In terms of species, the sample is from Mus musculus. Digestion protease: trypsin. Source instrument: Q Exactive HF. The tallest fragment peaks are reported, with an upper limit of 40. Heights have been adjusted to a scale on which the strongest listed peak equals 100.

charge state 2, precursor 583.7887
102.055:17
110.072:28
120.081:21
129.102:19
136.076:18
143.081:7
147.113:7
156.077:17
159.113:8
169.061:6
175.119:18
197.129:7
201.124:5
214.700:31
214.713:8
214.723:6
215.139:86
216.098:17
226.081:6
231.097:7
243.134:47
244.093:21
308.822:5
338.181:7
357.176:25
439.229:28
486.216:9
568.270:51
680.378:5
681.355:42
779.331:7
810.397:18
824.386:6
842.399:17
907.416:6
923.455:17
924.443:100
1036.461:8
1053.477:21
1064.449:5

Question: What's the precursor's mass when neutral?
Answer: 1165.563 Da, where the mass equals 2 times (m/z − 1.00728).

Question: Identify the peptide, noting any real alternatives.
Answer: IENIEYTER (highly likely, 85%) / IENEIYTER (less likely, 15%)
Two adjacent residues could be the other way round.

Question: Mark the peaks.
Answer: 175.12: y_1 | 568.27: y_4 | 810.40: y_6 | 924.44: y_7 | 1053.48: y_8 | 243.13: b_2 | 357.18: b_3 | 907.42: y_7-NH3 | 1036.46: y_8-NH3 | 215.14: a_2 | 216.10: int EN-CO | 226.08: int EN-H2O | 231.10: int TE | 244.09: int EN | 486.22: int ENIE | 102.06: E immonium | 136.08: Y immonium

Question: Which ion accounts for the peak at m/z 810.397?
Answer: The peak at m/z 810.397 comes from y_6, that is, the last 6 residues (IEYTER), charge 1+.

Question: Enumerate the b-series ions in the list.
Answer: b2 and b3.

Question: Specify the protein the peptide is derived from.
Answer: U-theraphotoxin-Pv15a (Pv_sp_8973.t1, A0A9Y0CT81), residues 122 to 130.